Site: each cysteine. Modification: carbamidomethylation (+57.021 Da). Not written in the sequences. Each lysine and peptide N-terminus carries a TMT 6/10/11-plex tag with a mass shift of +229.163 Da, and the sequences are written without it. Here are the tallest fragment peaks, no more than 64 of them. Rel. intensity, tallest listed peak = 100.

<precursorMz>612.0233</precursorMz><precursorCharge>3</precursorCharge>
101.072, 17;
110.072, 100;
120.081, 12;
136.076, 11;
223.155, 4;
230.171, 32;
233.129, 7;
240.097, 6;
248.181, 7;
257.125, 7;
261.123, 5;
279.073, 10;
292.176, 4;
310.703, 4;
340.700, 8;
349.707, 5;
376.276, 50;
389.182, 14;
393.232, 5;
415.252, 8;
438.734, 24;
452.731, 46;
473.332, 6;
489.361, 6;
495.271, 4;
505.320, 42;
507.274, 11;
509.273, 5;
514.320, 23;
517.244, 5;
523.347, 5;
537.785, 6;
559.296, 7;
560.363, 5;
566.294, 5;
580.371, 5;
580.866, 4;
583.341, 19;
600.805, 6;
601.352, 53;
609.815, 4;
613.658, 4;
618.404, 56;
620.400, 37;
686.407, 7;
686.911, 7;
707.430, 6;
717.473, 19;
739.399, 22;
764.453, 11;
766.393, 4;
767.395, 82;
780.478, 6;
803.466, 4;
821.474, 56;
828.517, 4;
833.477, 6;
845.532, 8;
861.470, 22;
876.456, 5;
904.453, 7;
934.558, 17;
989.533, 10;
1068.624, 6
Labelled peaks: 376.276 y1 | 505.320 y2 | 618.404 y3 | 717.473 y4 | 845.532 y5 | 415.252 b2 | 514.320 b3 | 601.352 b4 | 861.470 b6 | 989.533 b7 | 583.341 b4-H2O | 833.477 a6 | 389.182 internal-PYQ | 517.244 internal-PYQQ | 101.072 Q immonium | 136.076 Y immonium | 230.171 cleaved tag
Possible peptides:
#1 NAVSPYQQVIEK (0.99)
Modifications: only the fixed ones; Intensity explained: 39%; Cleavages seen: 9 of 11; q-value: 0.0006; Observed mass: 1833.048 Da; Cleavage: one end was not made by the enzyme; Residues whose order the peaks leave open: N1-A2, P5-Y6

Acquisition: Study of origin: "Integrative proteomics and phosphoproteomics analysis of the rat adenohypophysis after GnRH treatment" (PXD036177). Sample from Rattus norvegicus. Sample conditions: material: adenohypophysis; multiplexed conditions: negative control and GnRH (gonadorelin) treated. The peptides come from proteins digested with trypsin. The instrument in this experiment was Q Exactive HF; ions were fragmented by HCD.